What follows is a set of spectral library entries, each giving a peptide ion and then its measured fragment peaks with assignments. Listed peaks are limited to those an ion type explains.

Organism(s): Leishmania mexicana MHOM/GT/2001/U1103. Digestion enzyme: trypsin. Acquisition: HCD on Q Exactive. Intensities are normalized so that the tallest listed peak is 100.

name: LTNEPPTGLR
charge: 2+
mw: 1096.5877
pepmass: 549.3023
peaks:
187.144, 10 <a2>; 197.129, 7 <b2-18>; 198.087, 2 <TN-18 internal>; 215.139, 5 <b2>; 216.098, 11 <TN internal>; 226.082, 9 <NE-18 internal>; 244.092, 6 <NE internal>; 272.166, 3 <y5^2>; 311.172, 6 <b3-18>; 320.692, 10 <y6^2>
329.180, 3 <b3>; 345.139, 4 <TNE internal>; 345.224, 3 <y3>; 446.274, 3 <y4>; 466.267, 2 <PPTGL internal>; 526.297, 4 <y5-17>; 543.325, 28 <y5>; 622.367, 5 <y6-18>; 623.352, 13 <y6-17>; 640.377, 100 <y6>
751.408, 5 <y7-18>; 769.420, 8 <y7>; 866.432, 3 <y8-17>; 883.463, 22 <y8>; 967.482, 4 <y9-17>; 984.509, 6 <y9>
$$$$
How sure: confident, 99%

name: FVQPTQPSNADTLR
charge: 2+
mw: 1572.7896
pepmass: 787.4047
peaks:
199.072, 6 <DT-18 internal>; 215.139, 6 <TL internal>; 217.082, 9 <DT internal>; 219.149, 33 <a2>; 247.144, 12 <b2>; 309.155, 17 <QPT-18 internal>; 327.166, 13 <QPT internal>; 375.202, 8 <b3>; 389.251, 28 <y3>; 424.221, 10 <PTQP internal>
437.222, 7 <y8^2>; 575.315, 7 <y5>; 655.325, 12 <y12-18^2>; 776.387, 11 <y7>; 856.414, 6 <y8-17>; 873.442, 93 <y8>; 984.472, 11 <y9-17>; 1001.509, 10 <y9>; 1102.543, 16 <y10>; 1181.594, 6 <y11-18>
1182.589, 6 <y11-18 isotope>; 1199.599, 100 <y11>; 1310.641, 8 <y12-17>
$$$$
How sure: confident, 99%

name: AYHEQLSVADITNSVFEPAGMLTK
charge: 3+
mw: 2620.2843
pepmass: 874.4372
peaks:
187.108, 7 <SV internal>; 201.123, 14 <LS internal>; 226.119, 22 <PAG internal>; 245.130, 12 <ML internal>; 248.161, 16 <y2>; 286.139, 7 <VAD internal>; 357.159, 26 <PAGM internal>; 361.244, 13 <y3>; 372.165, 26 <b3>; 470.243, 20 <PAGML internal>
492.288, 7 <y4>; 501.209, 24 <b4>; 549.306, 20 <y5>; 620.345, 12 <y6>; 629.269, 29 <b5>; 717.398, 100 <y7>; 742.352, 46 <b6>; 811.371, 28 <b7-18>; 828.427, 19 <y8-18>; 829.381, 26 <b7>
846.436, 21 <y8>; 910.442, 29 <b8-18>; 928.452, 15 <b8>; 993.504, 75 <y9>; 999.484, 16 <b9>; 1092.581, 13 <y10>; 1114.515, 59 <b10>
$$$$
How sure: confident, 99%

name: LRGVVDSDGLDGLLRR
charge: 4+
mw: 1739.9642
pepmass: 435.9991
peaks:
185.056, 5 <DS-18 internal>; 203.067, 11 <DS internal>; 215.103, 5 <VD internal>; 253.165, 24 <b2-17>; 260.087, 5 <SDG internal>; 270.192, 13 <b2>; 286.140, 5 <DGL internal>; 307.708, 100 <y5^2>; 327.214, 26 <b3>; 365.220, 15 <y6^2>
398.287, 94 <a4>; 426.282, 96 <b4>; 450.274, 69 <y8^2>; 497.356, 30 <a5>; 507.787, 17 <y9^2>; 525.350, 32 <b5>; 542.299, 8 <y10-18^2>; 551.300, 16 <y10^2>; 597.384, 30 <y5-17>; 608.819, 10 <y11^2>
614.411, 11 <y5>; 640.377, 36 <b6>; 712.409, 41 <y6-17>
$$$$
How sure: confident, 99%